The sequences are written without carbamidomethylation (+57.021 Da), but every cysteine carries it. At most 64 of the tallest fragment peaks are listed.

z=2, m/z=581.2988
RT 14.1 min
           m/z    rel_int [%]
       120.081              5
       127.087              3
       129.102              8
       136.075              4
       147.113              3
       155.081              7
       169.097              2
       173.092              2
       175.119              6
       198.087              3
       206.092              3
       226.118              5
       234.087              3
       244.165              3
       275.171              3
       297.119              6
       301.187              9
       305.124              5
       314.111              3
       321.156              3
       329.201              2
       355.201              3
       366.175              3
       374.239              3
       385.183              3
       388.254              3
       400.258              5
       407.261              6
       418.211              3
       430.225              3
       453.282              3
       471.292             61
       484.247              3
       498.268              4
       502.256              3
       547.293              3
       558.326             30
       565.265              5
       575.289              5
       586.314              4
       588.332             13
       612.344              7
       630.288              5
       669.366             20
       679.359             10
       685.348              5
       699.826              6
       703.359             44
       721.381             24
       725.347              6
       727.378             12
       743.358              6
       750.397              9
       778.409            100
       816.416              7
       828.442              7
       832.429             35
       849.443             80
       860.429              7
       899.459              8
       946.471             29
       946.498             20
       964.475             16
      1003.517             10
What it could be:
- GTGPAGYSPGIGK (prob. 0.99)
Modifications: none
Calculated monoisotopic mass: 1160.5826 Da
Precursor mass error: +0.4 ppm
Intensity explained: 56%
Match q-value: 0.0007
Protein match: Chlorophyll a-b binding protein, chloroplastic (lhcb5, Q9FEK6)
Species: Chlamydomonas reinhardtii
Measured neutral mass: 1160.583 Da
Peak assignments: y(1) +K at 147.113 | y(4) +GIG at 374.239 | y(5) +P at 471.292 | y(6) +S at 558.326 | y(7) +Y at 721.381 | y(8) +G at 778.409 | y(9) +A at 849.443 | y(10) +P at 946.498 | y(11) +G at 1003.517 | y(11)²⁺ at 502.256 | y(1)-H2O at 129.102 | y(9)-NH3 at 832.429 | b(3)-H2O at 198.087 | b(5)-H2O at 366.175 | internal GP-CO at 127.087 | internal GP at 155.081 | internal PA at 169.097 | internal GPA at 226.118 | imm Y at 136.075

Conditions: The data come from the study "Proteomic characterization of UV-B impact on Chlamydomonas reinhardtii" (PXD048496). The origin of the sample is Chlamydomonas reinhardtii. Experimental condition: material: cells, membrane-enriched pellet; treatment: control (UV-B blocked); time: 16 h; medium: High Salt Medium. Protein cleavage by trypsin. Spectrometer: Q Exactive HF.